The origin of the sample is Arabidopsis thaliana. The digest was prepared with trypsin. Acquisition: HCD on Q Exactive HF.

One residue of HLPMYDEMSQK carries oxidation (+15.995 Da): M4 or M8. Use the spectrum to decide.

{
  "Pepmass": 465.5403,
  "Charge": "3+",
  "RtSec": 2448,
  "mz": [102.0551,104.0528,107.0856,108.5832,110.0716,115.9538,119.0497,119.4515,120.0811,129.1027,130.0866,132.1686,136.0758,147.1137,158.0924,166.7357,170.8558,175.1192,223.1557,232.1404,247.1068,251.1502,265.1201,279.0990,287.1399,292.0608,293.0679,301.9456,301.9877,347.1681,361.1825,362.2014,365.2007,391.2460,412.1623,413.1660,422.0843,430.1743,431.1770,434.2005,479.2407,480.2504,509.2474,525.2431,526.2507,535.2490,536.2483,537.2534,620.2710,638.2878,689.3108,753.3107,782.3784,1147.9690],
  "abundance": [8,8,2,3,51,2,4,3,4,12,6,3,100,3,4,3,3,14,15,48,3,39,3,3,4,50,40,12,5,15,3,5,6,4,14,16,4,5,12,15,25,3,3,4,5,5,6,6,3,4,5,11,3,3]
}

The answer is M8, corresponding to HLPMYDEM(ox)SQK. b4+ at 479.2407, y5+ at 638.2878 and y6+ at 753.3107 can be explained by M8 but not by M4.

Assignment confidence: firm
Peak labels: 136.0758 (immonium Y) | 110.0716 (immonium H) | 251.1502 (b2+) | 479.2407 (b4+) | 223.1557 (a2+) | 129.1027 (y1-H2O+) | 753.3107 (y6+) | 102.0551 (immonium E) | 104.0528 (immonium M) | 130.0866 (y1-NH3+) | 362.2014 (y3+) | 689.3108 (y6-CH4SO+) | 638.2878 (y5+) | 147.1137 (y1+) | 509.2474 (y4+) | 620.2710 (y5-H2O+) | 279.0990 (internal-YD)